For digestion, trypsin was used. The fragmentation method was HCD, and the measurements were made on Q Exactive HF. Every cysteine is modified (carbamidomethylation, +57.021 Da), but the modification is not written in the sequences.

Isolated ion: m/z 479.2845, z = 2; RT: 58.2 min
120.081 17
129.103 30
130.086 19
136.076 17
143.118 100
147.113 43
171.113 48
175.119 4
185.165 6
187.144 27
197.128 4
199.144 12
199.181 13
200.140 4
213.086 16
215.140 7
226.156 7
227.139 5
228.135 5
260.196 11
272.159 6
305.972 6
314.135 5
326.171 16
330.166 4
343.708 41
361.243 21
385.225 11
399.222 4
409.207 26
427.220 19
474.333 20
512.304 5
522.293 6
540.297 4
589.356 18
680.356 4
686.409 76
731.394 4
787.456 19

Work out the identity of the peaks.
y1 = 147.113, y2 = 260.196, y3 = 361.243, y4 = 474.333, y5 = 589.356, y6 = 686.409, y6(2+) = 343.708, y7 = 787.456, b2 = 171.113, b3 = 272.159, y1-H2O = 129.103, y1-NH3 = 130.086, y7-H2O(2+) = 385.225, b7-H2O = 680.356, a2 = 143.118, internal LT-CO = 187.144, internal LT-H2O = 197.128, internal PD = 213.086, internal LT = 215.140, internal TPD = 314.135, internal PDI = 326.171, internal DIT = 330.166, internal LTPD = 427.220

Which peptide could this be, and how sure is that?
1) GLTPDITIK (0.99)

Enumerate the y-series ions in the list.
y1, y2, y3, y4, y5, y6 and y7.